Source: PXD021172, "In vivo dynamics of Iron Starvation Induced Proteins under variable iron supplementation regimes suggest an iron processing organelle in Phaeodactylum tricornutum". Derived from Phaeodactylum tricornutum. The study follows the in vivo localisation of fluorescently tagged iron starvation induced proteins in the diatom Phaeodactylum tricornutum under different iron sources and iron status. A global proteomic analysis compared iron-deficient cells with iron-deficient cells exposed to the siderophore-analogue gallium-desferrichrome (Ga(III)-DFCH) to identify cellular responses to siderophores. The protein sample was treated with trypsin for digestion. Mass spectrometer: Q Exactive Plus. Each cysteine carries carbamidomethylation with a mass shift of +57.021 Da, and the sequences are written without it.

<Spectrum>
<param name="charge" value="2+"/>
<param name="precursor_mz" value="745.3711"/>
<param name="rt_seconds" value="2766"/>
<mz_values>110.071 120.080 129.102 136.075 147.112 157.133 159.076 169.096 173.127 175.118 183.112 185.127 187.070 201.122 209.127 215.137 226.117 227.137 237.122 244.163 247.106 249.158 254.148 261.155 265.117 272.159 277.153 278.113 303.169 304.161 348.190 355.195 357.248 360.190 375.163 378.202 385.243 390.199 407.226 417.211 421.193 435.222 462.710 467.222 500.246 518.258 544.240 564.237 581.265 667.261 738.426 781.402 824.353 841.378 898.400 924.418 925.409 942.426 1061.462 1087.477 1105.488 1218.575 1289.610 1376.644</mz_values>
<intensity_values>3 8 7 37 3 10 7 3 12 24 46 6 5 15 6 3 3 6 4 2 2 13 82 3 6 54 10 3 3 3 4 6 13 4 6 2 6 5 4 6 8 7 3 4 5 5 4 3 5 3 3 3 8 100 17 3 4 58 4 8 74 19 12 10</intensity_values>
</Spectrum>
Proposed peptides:
1. ISALYTPYNYER | 99%
Molecular formula: C69H100N16O21; Monoisotopic mass: 1488.7249 Da; Bonds covered: 10 of 11; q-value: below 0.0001; Taxon: Phaeodactylum tricornutum; Measured neutral mass: 1488.728 Da; Order not shown by the fragments: P7-Y8
Fragment assignments: 136.075 is immonium Y | 157.133 is AL-CO internal | 159.076 is SA internal | 173.127 is a(2) | 175.118 is y(1) | 183.112 is b(2)-H2O | 185.127 is AL internal | 201.122 is b(2) | 237.122 is YT-CO internal | 244.163 is a(3) | 247.106 is YT-H2O internal | 249.158 is LY-CO internal | 254.148 is b(3)-H2O | 265.117 is YT internal | 272.159 is b(3) | 277.153 is LY internal | 278.113 is YN internal | 304.161 is y(2) | 348.190 is ALY internal | 357.248 is a(4) | 360.190 is LYT-H2O internal | 375.163 is PYN internal | 378.202 is LYT internal | 385.243 is b(4) | 421.193 is y(6)++ | 435.222 is SALY internal | 462.710 is y(7)-H2O++ | 467.222 is y(3) | 544.240 is y(8)-H2O++ | 564.237 is y(4)-NH3 | 581.265 is y(4) | 824.353 is y(6)-NH3 | 841.378 is y(6) | 924.418 is y(7)-H2O | 942.426 is y(7) | 1087.477 is y(8)-H2O | 1105.488 is y(8) | 1218.575 is y(9) | 1289.610 is y(10) | 1376.644 is y(11)